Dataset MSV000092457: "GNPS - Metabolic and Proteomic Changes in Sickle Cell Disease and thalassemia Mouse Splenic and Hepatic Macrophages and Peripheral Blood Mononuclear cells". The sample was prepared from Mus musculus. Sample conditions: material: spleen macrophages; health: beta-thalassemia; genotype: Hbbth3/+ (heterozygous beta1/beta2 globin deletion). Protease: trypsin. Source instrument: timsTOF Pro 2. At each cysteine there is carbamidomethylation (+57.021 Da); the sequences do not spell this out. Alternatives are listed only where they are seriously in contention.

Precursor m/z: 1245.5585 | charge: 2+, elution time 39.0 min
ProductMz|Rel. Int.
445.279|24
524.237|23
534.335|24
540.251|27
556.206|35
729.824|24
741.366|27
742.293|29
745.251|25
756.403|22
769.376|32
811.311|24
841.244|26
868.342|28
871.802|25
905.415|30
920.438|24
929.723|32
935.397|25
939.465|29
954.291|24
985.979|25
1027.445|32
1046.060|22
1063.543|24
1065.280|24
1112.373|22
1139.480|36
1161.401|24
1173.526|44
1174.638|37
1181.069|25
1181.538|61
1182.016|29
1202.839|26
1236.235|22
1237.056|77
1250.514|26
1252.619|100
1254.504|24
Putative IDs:
1. AGPGQGAQTWFESYDCSNFVLR | low, 60%
Explained peaks:
ion	m/z
prec-NH3++	1237.056
y20++	1181.538
y9	1173.526
y4	534.335